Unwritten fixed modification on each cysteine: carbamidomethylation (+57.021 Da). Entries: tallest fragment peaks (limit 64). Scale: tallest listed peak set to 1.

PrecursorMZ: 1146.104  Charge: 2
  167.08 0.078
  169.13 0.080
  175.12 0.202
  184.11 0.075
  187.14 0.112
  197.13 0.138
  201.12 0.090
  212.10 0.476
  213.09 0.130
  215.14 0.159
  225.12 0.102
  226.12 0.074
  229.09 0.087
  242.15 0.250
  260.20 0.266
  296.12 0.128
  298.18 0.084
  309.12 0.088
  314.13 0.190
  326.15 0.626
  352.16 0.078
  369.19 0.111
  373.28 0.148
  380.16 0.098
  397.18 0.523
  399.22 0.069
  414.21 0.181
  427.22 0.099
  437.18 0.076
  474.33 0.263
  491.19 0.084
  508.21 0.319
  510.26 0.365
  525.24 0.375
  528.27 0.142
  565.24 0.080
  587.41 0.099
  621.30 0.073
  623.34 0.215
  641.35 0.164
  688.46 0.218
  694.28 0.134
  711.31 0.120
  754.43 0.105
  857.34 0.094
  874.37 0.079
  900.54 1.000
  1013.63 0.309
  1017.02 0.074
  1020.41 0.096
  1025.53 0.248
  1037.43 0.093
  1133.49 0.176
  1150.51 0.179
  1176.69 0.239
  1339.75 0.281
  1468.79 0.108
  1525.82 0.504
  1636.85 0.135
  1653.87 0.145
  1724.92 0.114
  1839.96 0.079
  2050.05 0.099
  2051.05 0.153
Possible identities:
1. IQPNNAQGEYYLPDTLTIIK (almost certain)
Monoisotopic mass: 2290.1845 Da
Bonds covered: 14 of 19
Source protein: Bifunctional protein GlmU (glmU_2, C7G8C7)
Organism: Roseburia intestinalis
Order taken from the database: I1-Q2, P3-N5, P13-D14, I19-K20
Assigned peaks: y(8) = 900.54 | int. PNN = 326.15 | int. PNNA = 397.18 | y(13) = 1525.82 | int. PNNAQ = 525.24 | y(9) = 1013.63 | y(11) = 1339.75 | y(2) = 260.20 | y(4) = 474.33 | b(2) = 242.15 | y(18)++ = 1025.53 | y(10) = 1176.69 | y(6) = 688.46 | int. PDT = 314.13 | int. PDTLTI = 641.35 | y(18) iso1 = 2051.05 | y(3) = 373.28 | y(14) = 1653.87 | int. PDTLT = 528.27 | y(14)-NH3 = 1636.85 | int. PDT-H2O = 296.12 | y(15) = 1724.92 | y(12) = 1468.79 | b(2)-NH3 = 225.12 | y(5) = 587.41 | y(18) = 2050.05 | int. LPDT = 427.22 | y(18)-NH3++ = 1017.02 | b(6)-NH3 = 621.30

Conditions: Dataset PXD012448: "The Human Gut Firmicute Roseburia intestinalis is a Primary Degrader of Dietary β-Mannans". The sample material stems from Roseburia intestinalis L1-82. Recorded for this sample: strain: L1-82; genome: PRJNA30005; medium: YCFA with 0.5% glucose; time: mid-exponential phase. Protein cleavage by trypsin. Setup: Q Exactive, HCD.